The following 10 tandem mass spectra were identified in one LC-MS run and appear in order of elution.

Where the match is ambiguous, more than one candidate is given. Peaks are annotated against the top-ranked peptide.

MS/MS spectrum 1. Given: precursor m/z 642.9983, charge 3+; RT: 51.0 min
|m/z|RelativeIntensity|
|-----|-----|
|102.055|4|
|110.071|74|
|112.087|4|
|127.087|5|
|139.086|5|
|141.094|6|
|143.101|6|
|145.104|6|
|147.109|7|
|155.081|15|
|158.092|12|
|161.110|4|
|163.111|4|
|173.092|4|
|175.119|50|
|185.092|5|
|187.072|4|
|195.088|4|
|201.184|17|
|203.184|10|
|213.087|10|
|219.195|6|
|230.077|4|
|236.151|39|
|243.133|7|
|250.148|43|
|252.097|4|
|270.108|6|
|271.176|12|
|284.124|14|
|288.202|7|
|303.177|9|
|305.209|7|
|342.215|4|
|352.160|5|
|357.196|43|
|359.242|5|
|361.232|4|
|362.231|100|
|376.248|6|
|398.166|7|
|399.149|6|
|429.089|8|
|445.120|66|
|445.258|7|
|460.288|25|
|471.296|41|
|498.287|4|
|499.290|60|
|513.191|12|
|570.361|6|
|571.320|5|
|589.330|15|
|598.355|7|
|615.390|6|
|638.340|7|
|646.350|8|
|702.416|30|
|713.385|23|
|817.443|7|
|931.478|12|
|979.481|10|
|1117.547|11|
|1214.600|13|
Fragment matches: {"immonium E": 102.055, "immonium H": 110.071, "immonium R-NH3": 112.087, "int(PG-CO)": 127.087, "int(PG)": 155.081, "y1-NH3+": 158.092, "int(TA)": 173.092, "y1+": 175.119, "int(DP-CO)": 185.092, "int(GE)": 187.072, "int(DP)": 213.087, "int(ND)": 230.077, "int(LE)": 243.133, "b2++": 250.148, "int(DPG)": 270.108, "y2-NH3+": 271.176, "int(PGE)": 284.124, "y2+": 288.202, "intact tag": 305.209, "y3-NH3+": 342.215, "int(HVD)": 352.160, "b4++": 357.196, "y3+": 359.242, "b1+": 362.231, "int(PGEN)": 398.166, "int(DPGE)": 399.149, "y4+": 460.288, "a2+": 471.296, "b2+": 499.290, "int(PGEND)": 513.191, "a3+": 570.361, "y5-H2O+": 571.320, "y5+": 589.330, "b3+": 598.355, "y6+": 702.416, "b4+": 713.385, "y7+": 817.443, "y8+": 931.478, "y10+": 1117.547, "y11+": 1214.600}
Assignment: [iTRAQ8plex]-GHVDPGENDLETALR
Certainty: confident, 99%
Close rivals: none in contention
Elemental formula: C74[13C]7H131N24[15N]O29; Mass error: -1.0 ppm; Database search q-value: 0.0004; Stretches of unproven order: G6-E7

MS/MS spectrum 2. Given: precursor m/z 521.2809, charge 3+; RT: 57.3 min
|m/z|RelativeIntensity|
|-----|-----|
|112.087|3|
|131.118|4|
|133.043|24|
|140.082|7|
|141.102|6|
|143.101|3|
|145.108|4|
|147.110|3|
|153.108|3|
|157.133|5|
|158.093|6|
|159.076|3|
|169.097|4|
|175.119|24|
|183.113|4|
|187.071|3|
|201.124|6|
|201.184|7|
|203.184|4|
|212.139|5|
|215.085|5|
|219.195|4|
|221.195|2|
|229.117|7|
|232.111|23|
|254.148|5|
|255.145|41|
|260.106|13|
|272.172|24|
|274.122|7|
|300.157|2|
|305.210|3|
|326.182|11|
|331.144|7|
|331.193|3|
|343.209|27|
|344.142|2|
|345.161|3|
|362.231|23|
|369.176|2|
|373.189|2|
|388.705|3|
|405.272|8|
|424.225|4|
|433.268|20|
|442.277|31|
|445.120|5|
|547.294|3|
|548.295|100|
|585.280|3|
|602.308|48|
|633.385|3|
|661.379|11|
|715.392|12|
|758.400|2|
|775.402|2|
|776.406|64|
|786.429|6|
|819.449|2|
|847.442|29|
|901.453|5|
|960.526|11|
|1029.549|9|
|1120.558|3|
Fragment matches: {"immonium R-NH3": 112.087, "immonium C(cam)": 133.043, "int(AP-CO)": 141.102, "y1-NH3+": 158.093, "int(AD-CO)": 159.076, "int(AP)": 169.097, "y1+": 175.119, "int(AD)": 187.071, "int(DI-CO)": 201.124, "int(DI)": 229.117, "int(C[Carbamidomethyl]V-CO)": 232.111, "y2-NH3+": 255.145, "int(C[Carbamidomethyl]V)": 260.106, "y2+": 272.172, "int(LC[Carbamidomethyl])": 274.122, "int(ADI)": 300.157, "intact tag": 305.210, "y3-NH3+": 326.182, "int(C[Carbamidomethyl]VA)": 331.144, "y3+": 343.209, "int(DID)": 344.142, "int(ALC[Carbamidomethyl])": 345.161, "b1+": 362.231, "int(LC[Carbamidomethyl]V)": 373.189, "a2+": 405.272, "b2+": 433.268, "y4+": 442.277, "b3+": 548.295, "y5-NH3+": 585.280, "y5+": 602.308, "a4+": 633.385, "b4+": 661.379, "y6+": 715.392, "b5-H2O+": 758.400, "b5+": 776.406, "y7+": 786.429, "a6+": 819.449, "b6+": 847.442, "y8+": 901.453, "b7+": 960.526, "b8+": 1120.558}
Assignment: [iTRAQ8plex]-GADIDALC[Carbamidomethyl]VAPR
Certainty: confident, 99%
Close rivals: none in contention
Elemental formula: C59[13C]7H112N19[15N]O21S; Mass error: -1.8 ppm; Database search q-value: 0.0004; Stretches of unproven order: none

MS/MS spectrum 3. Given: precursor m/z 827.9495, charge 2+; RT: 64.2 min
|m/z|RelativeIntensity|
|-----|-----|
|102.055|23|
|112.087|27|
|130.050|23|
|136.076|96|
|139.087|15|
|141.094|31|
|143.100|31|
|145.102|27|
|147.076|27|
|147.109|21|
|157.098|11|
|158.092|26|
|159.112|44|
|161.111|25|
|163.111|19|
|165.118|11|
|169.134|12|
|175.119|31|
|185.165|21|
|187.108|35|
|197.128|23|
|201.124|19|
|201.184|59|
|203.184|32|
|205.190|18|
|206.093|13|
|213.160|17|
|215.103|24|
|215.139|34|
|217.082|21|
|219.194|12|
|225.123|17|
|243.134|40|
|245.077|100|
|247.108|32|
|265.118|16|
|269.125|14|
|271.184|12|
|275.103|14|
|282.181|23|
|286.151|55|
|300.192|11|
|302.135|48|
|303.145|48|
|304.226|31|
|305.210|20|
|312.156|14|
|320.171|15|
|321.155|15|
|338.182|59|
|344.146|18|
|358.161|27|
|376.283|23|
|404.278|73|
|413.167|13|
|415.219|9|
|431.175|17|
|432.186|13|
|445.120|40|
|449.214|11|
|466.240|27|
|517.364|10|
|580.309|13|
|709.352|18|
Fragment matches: {"immonium E": 102.055, "immonium R-NH3": 112.087, "y1-NH3+": 130.050, "immonium Y": 136.076, "y1+": 147.076, "int(ISV-H2O)": 282.181, "y2-NH3+": 286.151, "int(ISV)": 300.192, "int(SVD)": 302.135, "intact tag": 305.210, "int(VDE)": 344.146, "int(DEL)": 358.161, "a1+": 376.283, "b1+": 404.278, "int(ISVD)": 415.219, "int(SVDE)": 431.175, "y3-NH3+": 449.214, "y3+": 466.240, "b2+": 517.364}
Assignment: [iTRAQ8plex]-VISVDELEYRQ
Certainty: probable, 90%
Close rivals: none in contention
Elemental formula: C66[13C]7H119N18[15N]O24; Mass error: -2.2 ppm; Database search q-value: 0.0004; Stretches of unproven order: S3-E8, Y9-R10

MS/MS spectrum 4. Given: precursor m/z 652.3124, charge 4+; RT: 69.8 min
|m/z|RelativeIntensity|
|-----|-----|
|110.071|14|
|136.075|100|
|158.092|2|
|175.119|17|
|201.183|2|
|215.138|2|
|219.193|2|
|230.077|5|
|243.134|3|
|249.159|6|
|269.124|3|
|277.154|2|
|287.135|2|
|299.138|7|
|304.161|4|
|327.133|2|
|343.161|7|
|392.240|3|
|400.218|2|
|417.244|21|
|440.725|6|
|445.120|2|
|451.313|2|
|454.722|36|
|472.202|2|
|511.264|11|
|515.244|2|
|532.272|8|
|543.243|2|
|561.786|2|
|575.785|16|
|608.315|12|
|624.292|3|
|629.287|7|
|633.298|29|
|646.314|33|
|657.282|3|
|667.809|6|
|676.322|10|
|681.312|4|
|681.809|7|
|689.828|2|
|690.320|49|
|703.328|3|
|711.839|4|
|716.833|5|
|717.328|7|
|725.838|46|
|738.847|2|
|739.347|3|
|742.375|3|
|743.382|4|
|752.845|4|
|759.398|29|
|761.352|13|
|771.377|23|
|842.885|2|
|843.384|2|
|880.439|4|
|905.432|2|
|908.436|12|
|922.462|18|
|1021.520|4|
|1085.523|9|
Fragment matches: {"immonium H": 110.071, "immonium Y": 136.075, "y1-NH3+": 158.092, "y1+": 175.119, "int(LE-CO)": 215.138, "int(DN)": 230.077, "int(LE)": 243.134, "int(YL-CO)": 249.159, "int(YL)": 277.154, "y2-NH3+": 287.135, "int(YY-CO)": 299.138, "y2+": 304.161, "int(YY)": 327.133, "int(LND)": 343.161, "b1+": 392.240, "y3-NH3+": 400.218, "y3+": 417.244, "b5++": 454.722, "int(LEDN)": 472.202, "b6++": 511.264, "y4-NH3+": 515.244, "y4+": 532.272, "b7++": 575.785, "b3+": 608.315, "b8-H2O++": 624.292, "y5-NH3+": 629.287, "b8++": 633.298, "y5+": 646.314, "b9-H2O++": 681.312, "b9-NH3++": 681.809, "b9++": 690.320, "b10-H2O++": 716.833, "b10-NH3++": 717.328, "b10++": 725.838, "y6-NH3+": 742.375, "a4+": 743.382, "b11-NH3++": 752.845, "y6+": 759.398, "b11++": 761.352, "b4+": 771.377, "b12++": 842.885, "b12++ iso1": 843.384, "a5+": 880.439, "y7-NH3+": 905.432, "b5+": 908.436, "y7+": 922.462, "b6+": 1021.520, "y8+": 1085.523}
Assignment: [iTRAQ8plex]-SSEYHLEDNAAYYLNDLER
Certainty: confident, 99%
Close rivals: none in contention
Elemental formula: C107[13C]7H168N29[15N]O40; Mass error: -1.3 ppm; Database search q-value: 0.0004; Stretches of unproven order: S2-E3

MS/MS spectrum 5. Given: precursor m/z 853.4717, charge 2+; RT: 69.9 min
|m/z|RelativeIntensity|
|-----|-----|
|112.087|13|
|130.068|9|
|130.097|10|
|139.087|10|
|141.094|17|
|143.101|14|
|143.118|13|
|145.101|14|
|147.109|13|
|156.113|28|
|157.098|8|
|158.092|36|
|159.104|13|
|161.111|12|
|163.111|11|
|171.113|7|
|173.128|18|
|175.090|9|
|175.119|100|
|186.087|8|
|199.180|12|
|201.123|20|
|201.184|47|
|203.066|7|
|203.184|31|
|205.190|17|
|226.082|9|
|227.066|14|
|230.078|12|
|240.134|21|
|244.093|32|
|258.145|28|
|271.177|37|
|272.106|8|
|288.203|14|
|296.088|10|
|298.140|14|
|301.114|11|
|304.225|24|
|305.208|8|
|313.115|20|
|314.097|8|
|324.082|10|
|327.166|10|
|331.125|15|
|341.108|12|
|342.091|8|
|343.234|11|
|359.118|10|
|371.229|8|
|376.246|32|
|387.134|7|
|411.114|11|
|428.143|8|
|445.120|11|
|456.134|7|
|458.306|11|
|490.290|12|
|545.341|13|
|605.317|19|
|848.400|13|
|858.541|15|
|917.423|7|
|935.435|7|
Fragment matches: {"immonium R-NH3": 112.087, "y1-NH3+": 158.092, "y1+": 175.119, "int(ISG-H2O)": 240.134, "int(ISG)": 258.145, "y2-NH3+": 271.177, "y2+": 288.203, "intact tag": 305.208, "int(QDS-H2O)": 313.115, "int(QDS)": 331.125, "int(DQD)": 359.118, "int(LISG)": 371.229, "b1+": 376.246, "y4+": 458.306, "b2+": 490.290, "y5+": 545.341, "b3+": 605.317, "b5+": 848.400, "y8+": 858.541, "b6-H2O+": 917.423, "b6+": 935.435}
Assignment: [iTRAQ8plex]-ANDQDSLISGILR
Certainty: confident, 99%
Close rivals: none in contention
Elemental formula: C65[13C]7H124N21[15N]O25; Mass error: -1.4 ppm; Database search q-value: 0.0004; Stretches of unproven order: Q4-D5, G10-I11

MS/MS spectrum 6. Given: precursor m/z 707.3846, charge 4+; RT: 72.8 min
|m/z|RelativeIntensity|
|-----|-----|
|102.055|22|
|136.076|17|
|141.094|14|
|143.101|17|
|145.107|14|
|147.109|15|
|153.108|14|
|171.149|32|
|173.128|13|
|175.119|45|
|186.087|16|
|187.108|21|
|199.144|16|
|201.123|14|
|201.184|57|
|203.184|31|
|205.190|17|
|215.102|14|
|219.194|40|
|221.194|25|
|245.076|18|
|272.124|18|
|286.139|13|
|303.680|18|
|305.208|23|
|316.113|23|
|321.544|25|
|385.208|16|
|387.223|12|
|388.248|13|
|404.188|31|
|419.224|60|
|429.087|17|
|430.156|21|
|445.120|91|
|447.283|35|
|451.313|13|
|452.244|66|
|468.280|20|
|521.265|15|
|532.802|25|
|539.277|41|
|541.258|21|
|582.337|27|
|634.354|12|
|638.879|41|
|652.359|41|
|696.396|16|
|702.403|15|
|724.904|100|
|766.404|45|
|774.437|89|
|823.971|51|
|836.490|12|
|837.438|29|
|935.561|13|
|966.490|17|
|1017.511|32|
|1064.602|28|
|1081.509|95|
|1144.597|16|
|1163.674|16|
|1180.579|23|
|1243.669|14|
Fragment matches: {"immonium E": 102.055, "int(VV-CO)": 171.149, "int(SI-CO)": 173.128, "y1+": 175.119, "int(NA)": 186.087, "int(DV-CO)": 187.108, "int(VV)": 199.144, "int(SI)": 201.123, "int(DV)": 215.102, "int(ED)": 245.076, "int(VGD)": 272.124, "int(GDL)": 286.139, "intact tag": 305.208, "int(AED)": 316.113, "int(VGDL)": 385.208, "y4+": 404.188, "int(NAED)": 430.156, "b1+": 452.244, "y6++": 468.280, "b2-H2O+": 521.265, "y7++": 532.802, "b2+": 539.277, "y8++": 582.337, "b3-H2O+": 634.354, "y9++": 638.879, "b3+": 652.359, "y10++": 696.396, "b4-CH4SO+": 702.403, "y11++": 724.904, "b4+": 766.404, "y12++": 774.437, "y13++": 823.971, "y5+": 836.490, "b5+": 837.438, "y6+": 935.561, "b6+": 966.490, "b7-CH4SO+": 1017.511, "y7+": 1064.602, "b7+": 1081.509, "y8+": 1163.674, "b8+": 1180.579}
Assignment: [iTRAQ8plex]-M[Oxidation]SINAEDVVVGDLVEVK[iTRAQ8plex]GGDR
Certainty: confident, 99%
Close rivals: none in contention
Elemental formula: C106[13C]14H204N32[15N]2O41S; Mass error: +1.4 ppm; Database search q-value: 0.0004; Stretches of unproven order: G18-D20

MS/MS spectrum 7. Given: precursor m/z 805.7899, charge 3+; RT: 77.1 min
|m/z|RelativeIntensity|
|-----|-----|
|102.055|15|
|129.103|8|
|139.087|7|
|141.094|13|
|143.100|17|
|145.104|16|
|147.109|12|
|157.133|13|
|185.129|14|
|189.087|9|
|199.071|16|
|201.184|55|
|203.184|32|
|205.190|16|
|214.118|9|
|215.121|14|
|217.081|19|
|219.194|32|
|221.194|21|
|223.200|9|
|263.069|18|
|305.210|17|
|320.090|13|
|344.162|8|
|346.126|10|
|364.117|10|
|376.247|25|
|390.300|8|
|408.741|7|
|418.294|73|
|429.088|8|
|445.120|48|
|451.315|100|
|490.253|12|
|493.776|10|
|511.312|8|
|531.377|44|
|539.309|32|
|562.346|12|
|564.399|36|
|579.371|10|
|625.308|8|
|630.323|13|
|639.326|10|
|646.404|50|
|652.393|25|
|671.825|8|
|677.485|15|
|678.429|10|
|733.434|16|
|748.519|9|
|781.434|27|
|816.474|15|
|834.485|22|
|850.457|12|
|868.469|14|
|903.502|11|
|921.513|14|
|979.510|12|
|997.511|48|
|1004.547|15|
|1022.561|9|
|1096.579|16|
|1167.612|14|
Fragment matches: {"int(AAA)": 214.118, "intact tag": 305.210, "int(M[Oxidation]DG)": 320.090, "int(TM[Oxidation]D)": 364.117, "a1+": 390.300, "b1+": 418.294, "y1+": 451.315, "b2+": 531.377, "y2+": 564.399, "b3+": 646.404, "y3+": 677.485, "b4+": 733.434, "y4+": 748.519, "b5-H2O+": 816.474, "b5+": 834.485, "b6-H2O+": 903.502, "b6+": 921.513, "b7-H2O+": 1004.547, "b7+": 1022.561}
Assignment: [iTRAQ8plex]-LIDSTSTM[Oxidation]DGAIAAALLK[iTRAQ8plex]
Certainty: confident, 99%
Close rivals: none in contention
Elemental formula: C91[13C]14H183N25[15N]2O34S; Mass error: -3.0 ppm; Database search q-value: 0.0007; Stretches of unproven order: M8-A14

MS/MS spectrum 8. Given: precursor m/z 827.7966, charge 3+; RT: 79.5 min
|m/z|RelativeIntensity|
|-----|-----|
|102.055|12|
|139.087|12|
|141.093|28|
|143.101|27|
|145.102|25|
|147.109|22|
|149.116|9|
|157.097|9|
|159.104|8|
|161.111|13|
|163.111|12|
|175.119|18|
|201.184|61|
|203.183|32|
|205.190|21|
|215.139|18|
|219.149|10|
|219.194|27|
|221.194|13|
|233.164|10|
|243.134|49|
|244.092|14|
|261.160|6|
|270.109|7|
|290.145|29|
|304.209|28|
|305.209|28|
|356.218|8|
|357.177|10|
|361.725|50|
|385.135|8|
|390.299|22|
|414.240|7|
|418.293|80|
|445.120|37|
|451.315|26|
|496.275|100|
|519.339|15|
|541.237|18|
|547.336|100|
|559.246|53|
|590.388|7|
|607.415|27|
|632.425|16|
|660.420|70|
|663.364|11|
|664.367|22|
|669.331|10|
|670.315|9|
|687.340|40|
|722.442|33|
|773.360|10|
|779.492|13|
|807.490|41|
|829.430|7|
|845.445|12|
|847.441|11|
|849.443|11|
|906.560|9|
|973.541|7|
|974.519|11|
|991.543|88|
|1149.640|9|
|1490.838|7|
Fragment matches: {"immonium E": 102.055, "int(VG)": 157.097, "int(EL-CO)": 215.139, "int(LF-CO)": 233.164, "int(EL)": 243.134, "int(GGE)": 244.092, "int(LF)": 261.160, "int(DPG)": 270.109, "y2++": 304.209, "intact tag": 305.209, "int(ELI)": 356.218, "int(GGEL)": 357.177, "y3++": 361.725, "int(DPGD)": 385.135, "a1+": 390.299, "b1+": 418.293, "y1+": 451.315, "y6++": 496.275, "a2+": 519.339, "int(PGDDR)": 541.237, "b2+": 547.336, "y2-NH3+": 590.388, "y2+": 607.415, "a3+": 632.425, "b3+": 660.420, "y3+": 722.442, "a4+": 779.492, "b4+": 807.490, "y13-NH3++": 829.430, "b5+": 906.560, "y6-H2O+": 973.541, "y6-NH3+": 974.519, "y6+": 991.543, "b8+": 1149.640, "b11+": 1490.838}
Assignment: [iTRAQ8plex]-IELFVGGELIDPGDDRK[iTRAQ8plex]
Certainty: confident, 99%
Close rivals: none in contention
Elemental formula: C97[13C]14H181N27[15N]2O34; Mass error: -2.3 ppm; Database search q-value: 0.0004; Stretches of unproven order: G6-E8, L9-D11, P12-D14

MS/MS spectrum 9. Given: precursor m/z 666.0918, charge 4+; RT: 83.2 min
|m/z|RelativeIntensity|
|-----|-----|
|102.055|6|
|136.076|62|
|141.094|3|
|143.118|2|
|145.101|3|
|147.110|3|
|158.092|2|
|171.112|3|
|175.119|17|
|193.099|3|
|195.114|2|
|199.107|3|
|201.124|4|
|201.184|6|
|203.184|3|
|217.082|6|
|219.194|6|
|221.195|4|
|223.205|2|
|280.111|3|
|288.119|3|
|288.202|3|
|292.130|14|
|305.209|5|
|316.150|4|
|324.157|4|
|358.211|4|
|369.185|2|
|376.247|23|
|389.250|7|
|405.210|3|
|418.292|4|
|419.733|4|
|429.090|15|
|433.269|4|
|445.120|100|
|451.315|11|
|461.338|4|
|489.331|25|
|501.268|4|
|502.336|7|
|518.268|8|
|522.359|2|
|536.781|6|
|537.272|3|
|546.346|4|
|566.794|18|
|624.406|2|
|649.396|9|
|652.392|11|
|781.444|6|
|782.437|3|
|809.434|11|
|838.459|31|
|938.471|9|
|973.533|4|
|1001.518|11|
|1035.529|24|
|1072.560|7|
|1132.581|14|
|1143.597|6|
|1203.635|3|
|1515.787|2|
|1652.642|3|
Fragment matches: {"immonium E": 102.055, "immonium Y": 136.076, "int(AV-CO)": 143.118, "y1-NH3+": 158.092, "int(AV)": 171.112, "y1+": 175.119, "int(PP)": 195.114, "int(VT)": 201.124, "int(TD)": 217.082, "int(TDA)": 288.119, "y2+": 288.202, "int(GYA)": 292.130, "intact tag": 305.209, "int(VTD)": 316.150, "int(PPE)": 324.157, "b1+": 376.247, "y3+": 389.250, "int(YAAV)": 405.210, "a2+": 461.338, "b2+": 489.331, "y4+": 502.336, "y8++": 518.268, "y9++": 566.794, "a3+": 624.406, "y5+": 649.396, "b3+": 652.392, "b4+": 781.444, "b4+ iso1": 782.437, "y6+": 809.434, "b5+": 838.459, "y7+": 938.471, "a6+": 973.533, "b6+": 1001.518, "y8+": 1035.529, "b7+": 1072.560, "y9+": 1132.581, "b8+": 1143.597, "y10+": 1203.635}
Assignment: [iTRAQ8plex]-ALYEGYAAVTDAPPEC[Carbamidomethyl]FLTLR
Certainty: confident, 99%
Close rivals: none in contention
Elemental formula: C114[13C]7H185N28[15N]O36S; Mass error: -3.1 ppm; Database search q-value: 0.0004; Stretches of unproven order: V9-D11

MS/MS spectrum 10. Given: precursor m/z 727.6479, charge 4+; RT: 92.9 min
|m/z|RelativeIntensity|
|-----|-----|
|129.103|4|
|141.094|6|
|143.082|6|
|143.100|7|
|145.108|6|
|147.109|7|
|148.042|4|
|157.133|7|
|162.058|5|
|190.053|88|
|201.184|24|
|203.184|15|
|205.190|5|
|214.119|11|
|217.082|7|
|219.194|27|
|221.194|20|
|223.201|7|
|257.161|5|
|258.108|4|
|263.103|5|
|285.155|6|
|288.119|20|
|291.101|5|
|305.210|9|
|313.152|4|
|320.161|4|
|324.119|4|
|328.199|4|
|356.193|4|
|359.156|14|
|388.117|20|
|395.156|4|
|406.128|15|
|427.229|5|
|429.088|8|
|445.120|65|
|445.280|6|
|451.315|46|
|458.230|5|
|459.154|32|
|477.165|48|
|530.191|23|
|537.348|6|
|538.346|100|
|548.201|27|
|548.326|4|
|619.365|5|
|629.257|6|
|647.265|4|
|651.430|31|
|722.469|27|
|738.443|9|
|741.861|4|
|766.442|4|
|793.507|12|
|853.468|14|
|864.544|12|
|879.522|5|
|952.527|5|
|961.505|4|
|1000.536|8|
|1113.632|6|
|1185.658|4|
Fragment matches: {"int(AA)": 143.082, "a1+": 162.058, "b1+": 190.053, "int(GGV)": 214.119, "int(TD)": 217.082, "int(DAA)": 258.108, "a2+": 263.103, "int(AGGV)": 285.155, "int(TDA)": 288.119, "b2+": 291.101, "intact tag": 305.210, "int(TDAA)": 359.156, "b3-H2O+": 388.117, "b3+": 406.128, "y1+": 451.315, "b4-H2O+": 459.154, "b4+": 477.165, "b5-H2O+": 530.191, "y2+": 538.346, "b5+": 548.201, "int(K[iTRAQ8plex]D)": 548.326, "int(AK[iTRAQ8plex]D)": 619.365, "b6-H2O+": 629.257, "b6+": 647.265, "y3+": 651.430, "y4+": 722.469, "int(SFAK[iTRAQ8plex])": 738.443, "b11-NH3++": 741.861, "int(FAK[iTRAQ8plex]D)": 766.442, "y5+": 793.507, "y6+": 864.544}
Assignment: [Acetyl]-M[Oxidation]TDAAVSFAK[iTRAQ8plex]DFLAGGVAAAISK[iTRAQ8plex]
Certainty: confident, 99%
Close rivals: none in contention
Elemental formula: C116[13C]14H211N31[15N]2O39S; Mass error: -1.7 ppm; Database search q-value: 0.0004; Stretches of unproven order: S7-V17

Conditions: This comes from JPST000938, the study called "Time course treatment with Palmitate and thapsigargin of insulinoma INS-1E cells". The biological material was derived from Rattus rattus. The sample: material: INS-1E insulinoma cells; strain: INS-1E. Proteins were subjected to digestion with trypsin. Acquisition: HCD on LTQ Orbitrap Velos.